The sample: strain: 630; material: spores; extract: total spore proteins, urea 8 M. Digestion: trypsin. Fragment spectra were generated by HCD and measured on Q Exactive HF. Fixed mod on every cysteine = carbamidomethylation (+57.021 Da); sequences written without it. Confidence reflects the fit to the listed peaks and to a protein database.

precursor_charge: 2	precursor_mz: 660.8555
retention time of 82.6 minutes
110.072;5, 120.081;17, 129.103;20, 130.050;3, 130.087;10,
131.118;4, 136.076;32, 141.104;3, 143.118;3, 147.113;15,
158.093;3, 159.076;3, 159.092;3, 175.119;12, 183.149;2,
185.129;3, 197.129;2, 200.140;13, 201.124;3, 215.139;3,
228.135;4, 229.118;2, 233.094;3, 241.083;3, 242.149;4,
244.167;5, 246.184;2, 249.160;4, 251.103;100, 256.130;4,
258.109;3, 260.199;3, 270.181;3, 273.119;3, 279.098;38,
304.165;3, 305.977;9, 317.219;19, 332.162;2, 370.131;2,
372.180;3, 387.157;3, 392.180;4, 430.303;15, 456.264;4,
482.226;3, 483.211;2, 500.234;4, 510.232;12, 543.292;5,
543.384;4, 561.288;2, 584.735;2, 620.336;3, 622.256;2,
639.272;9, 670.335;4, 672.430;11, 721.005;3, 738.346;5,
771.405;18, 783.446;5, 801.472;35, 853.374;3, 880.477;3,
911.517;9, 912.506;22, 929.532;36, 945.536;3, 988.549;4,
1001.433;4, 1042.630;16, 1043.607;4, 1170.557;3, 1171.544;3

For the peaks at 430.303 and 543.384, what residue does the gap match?
With a residue mass of 113.084, leucine or isoleucine (L/I) matches the gap of 113.081.

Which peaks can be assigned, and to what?
147.113 y1 +K; 260.199 y2 +L; 317.219 y3 +G; 430.303 y4 +L; 543.384 y5 +I; 672.430 y6 +E; 801.472 y7 +E; 929.532 y8 +Q; 279.098 b2 +DY; 392.180 b3 +I; 129.103 y1-H2O; 130.087 y1-NH3; 911.517 y8-H2O; 912.506 y8-NH3; 456.264 y8-H2O²⁺; 251.103 a2; 242.149 internal-IQ; 258.109 internal-QE; 500.234 internal-IQEE; 136.076 imm Y

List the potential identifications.
DYIQEEILGLK
How sure: 0.99
Competing matches: none found